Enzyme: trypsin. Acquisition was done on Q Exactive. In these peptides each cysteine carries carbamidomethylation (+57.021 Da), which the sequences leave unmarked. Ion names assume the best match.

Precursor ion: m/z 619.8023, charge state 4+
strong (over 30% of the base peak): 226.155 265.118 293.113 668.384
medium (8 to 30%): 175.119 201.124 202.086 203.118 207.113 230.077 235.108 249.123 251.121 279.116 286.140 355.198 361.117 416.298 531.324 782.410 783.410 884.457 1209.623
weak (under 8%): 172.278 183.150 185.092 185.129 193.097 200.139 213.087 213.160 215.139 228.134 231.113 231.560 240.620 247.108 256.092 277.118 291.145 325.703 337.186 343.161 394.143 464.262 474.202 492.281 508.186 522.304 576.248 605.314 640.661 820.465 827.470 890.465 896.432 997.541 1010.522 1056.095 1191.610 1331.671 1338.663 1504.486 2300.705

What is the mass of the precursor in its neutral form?
2475.180 Da = 4 × (m/z − 1.00728).

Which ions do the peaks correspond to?
y1 175.119 | y3 416.298 | y4 531.324 | y5 668.384 | y6 783.410 | y7 884.457 | y8 997.541 | y10 1209.623 | y10 2+ 605.314 | y11 1338.663 | y13 2+ 782.410 | b2 293.113 | y3-NH3 2+ 200.139 | y10-H2O 1191.610 | a2 265.118 | PD-CO internal 185.092 | PD internal 213.087 | LT internal 215.139 | PK internal 226.155 | NL internal 228.134 | DN internal 230.077 | EF-CO internal 249.123 | FM-CO internal 251.121 | EF internal 277.118 | FM internal 279.116 | PKE-H2O internal 337.186 | DNL internal 343.161 | PKE internal 355.198 | MDN internal 361.117 | FMD internal 394.143 | MDNL internal 474.202 | FMDN internal 508.186

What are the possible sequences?
YEFMDNLPKEPDLTDHDIKR
Conf.: 99%

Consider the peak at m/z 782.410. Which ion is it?
m/z 782.410 corresponds to y13 2+, i.e. the last 13 residues (PKEPDLTDHDIKR), charge 2+.

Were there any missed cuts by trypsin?
Yes, 2; the enzyme did not cut after K9 and K19.

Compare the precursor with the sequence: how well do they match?
The m/z calculates to 619.8008, so the error is +2.4 ppm.

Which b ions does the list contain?
b2.